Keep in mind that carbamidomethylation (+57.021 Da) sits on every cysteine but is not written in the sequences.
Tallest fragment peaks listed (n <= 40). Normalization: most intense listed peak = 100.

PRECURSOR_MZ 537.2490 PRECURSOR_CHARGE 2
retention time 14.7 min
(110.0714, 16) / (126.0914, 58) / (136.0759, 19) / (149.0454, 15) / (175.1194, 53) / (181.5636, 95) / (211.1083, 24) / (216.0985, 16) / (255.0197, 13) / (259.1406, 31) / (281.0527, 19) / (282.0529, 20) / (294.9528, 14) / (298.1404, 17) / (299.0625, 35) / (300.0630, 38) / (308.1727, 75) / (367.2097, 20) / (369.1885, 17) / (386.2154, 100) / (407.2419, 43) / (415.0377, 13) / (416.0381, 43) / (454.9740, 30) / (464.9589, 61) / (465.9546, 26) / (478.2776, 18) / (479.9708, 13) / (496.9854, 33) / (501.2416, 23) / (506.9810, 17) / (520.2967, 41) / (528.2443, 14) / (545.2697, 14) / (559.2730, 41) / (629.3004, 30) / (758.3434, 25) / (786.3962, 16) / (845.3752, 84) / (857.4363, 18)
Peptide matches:
1. [+42.0106]-SVSEQDPNR: confident
Mods: acetylation on the N-terminus
Elemental formula: C42H68N14O19
Share of listed intensity explained: 30%
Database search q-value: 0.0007
Protein: Transcriptional regulatory protein RXT3 (RXT3, Q07458)
Taxon: Saccharomyces cerevisiae
Stretches of unproven order: S1-V2, P7-N8
Assigned peaks:
175.1194: y1
386.2154: y3
501.2416: y4
629.3004: y5
758.3434: y6
845.3752: y7
369.1885: y3-17
211.1083: b2-18
298.1404: b3-18
528.2443: p-18^2

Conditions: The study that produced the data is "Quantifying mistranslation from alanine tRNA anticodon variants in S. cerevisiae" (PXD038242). Sample organism: Saccharomyces cerevisiae. Sample conditions: material: cells; medium: medium lacking leucine and uracil. The peptides result from digestion with trypsin. Which instrument and fragmentation? Orbitrap Eclipse and HCD.